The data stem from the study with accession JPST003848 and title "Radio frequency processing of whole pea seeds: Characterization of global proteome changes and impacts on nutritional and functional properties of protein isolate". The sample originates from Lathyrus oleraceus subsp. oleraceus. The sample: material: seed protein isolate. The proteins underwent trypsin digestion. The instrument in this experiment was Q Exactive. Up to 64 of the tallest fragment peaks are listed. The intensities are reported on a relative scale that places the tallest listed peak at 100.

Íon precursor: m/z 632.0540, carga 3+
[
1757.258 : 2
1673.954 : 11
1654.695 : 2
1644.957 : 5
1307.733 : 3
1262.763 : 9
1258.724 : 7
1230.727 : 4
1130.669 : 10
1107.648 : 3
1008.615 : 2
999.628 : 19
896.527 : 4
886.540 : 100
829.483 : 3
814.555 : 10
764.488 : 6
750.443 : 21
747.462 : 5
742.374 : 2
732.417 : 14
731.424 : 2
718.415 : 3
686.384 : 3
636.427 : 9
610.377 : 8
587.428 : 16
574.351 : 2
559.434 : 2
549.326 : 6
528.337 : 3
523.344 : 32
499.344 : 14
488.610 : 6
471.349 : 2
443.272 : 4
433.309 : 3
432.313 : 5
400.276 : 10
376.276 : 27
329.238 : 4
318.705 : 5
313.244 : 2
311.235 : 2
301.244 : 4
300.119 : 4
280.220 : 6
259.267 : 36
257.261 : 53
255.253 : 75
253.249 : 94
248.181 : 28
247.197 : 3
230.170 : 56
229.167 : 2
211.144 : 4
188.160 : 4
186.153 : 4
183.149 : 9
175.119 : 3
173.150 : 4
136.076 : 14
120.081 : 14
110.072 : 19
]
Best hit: [+229.1629]-K[+229.1629]PSDLMQIFK[+229.1629]
Reliability: secure
Other candidates: -
Formula: C79[13C]12H151N16[15N]3O21S
Calculated mass: 1893.1366 Da
Intensity explained: 37%
Cleavages seen: 7 of 9
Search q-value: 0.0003
Protein match: Sorting nexin-1 (KIW84_062255, A0A9D4W5B3)
Residues: 161-170
Order not shown by the fragments: P2-D4
Fragment assignments: b4 at 886.540, whole tag at 230.170, y2 at 523.344, y1 at 376.276, b5 at 999.628, b1 at 587.428, Imm-F at 120.081, b6 at 1130.669, y3 at 636.427, b7 at 1258.724, y4 at 764.488, y4-NH3 at 747.462, a7 at 1230.727, int(PSD) at 300.119, y9 at 1307.733, y6 at 1008.615, a1 at 559.434